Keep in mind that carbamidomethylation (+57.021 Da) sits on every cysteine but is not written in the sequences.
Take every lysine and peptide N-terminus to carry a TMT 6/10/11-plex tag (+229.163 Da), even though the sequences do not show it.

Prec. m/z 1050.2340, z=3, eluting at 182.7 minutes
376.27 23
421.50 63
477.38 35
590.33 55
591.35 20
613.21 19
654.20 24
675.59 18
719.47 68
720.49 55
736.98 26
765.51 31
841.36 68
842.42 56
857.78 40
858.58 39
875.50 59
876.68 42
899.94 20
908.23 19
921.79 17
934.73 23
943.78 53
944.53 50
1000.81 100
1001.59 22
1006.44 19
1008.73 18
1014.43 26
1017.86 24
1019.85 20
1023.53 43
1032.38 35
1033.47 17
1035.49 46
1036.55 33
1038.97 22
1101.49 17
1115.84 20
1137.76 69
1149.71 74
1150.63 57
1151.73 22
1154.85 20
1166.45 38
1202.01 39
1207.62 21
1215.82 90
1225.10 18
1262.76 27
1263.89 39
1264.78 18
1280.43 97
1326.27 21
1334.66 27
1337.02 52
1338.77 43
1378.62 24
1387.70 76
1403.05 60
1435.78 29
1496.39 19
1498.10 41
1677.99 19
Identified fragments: y1 376.27, y2 477.38, y3 590.33, y4 719.47, y6 875.50, y7 1035.49, y8 1149.71, y9 1262.76, y17²⁺ 1019.85, y24²⁺ 1403.05, b11²⁺ 736.98, b12²⁺ 765.51, b14²⁺ 857.78, b15²⁺ 908.23, b16²⁺ 943.78, b17²⁺ 1000.81, b19²⁺ 1137.76, b20²⁺ 1166.45, b21²⁺ 1215.82, b22²⁺ 1280.43, b23²⁺ 1337.02, b24²⁺ 1387.70, b9-NH3 1207.62, b3-NH3 or b9²⁺ 613.21, b15-NH3²⁺ or b15-H2O²⁺ 899.94, b24-H2O²⁺ or b24-NH3²⁺ 1378.62, y3 iso1 591.35, y6 iso1 876.68, y7 iso1 1036.55, y8 iso1 1150.63
Proposed peptides:
1) N[Deamidated]ERPDGVLLTFGGQTALNCGVELTK, probability 0.85
PTMs: deamidation on N1; Calculated mass: 3147.6640 Da; Intensity explained: 57%; Measured neutral mass: 3147.680 Da; Stretches of unproven order: E2-L8, L9-F11, G13-Q14

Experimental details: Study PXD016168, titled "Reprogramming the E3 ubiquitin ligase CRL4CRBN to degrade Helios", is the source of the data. Sampled organism(s): Homo sapiens. Conditions of this sample: run type: fraction series; strain: Jurkat; material: cells; health: T-cell acute lymphoblastic leukemia cell line; time: 4 hours; tmt channels: vehicle (DMSO) x3, ALV1 1 µM, ALV2 1 µM; fraction: 7. Digestion enzyme: trypsin. The instrument in this experiment was Orbitrap Fusion Lumos; ions were fragmented by CID. MS2 resolution: low (0.5 m/z tolerance).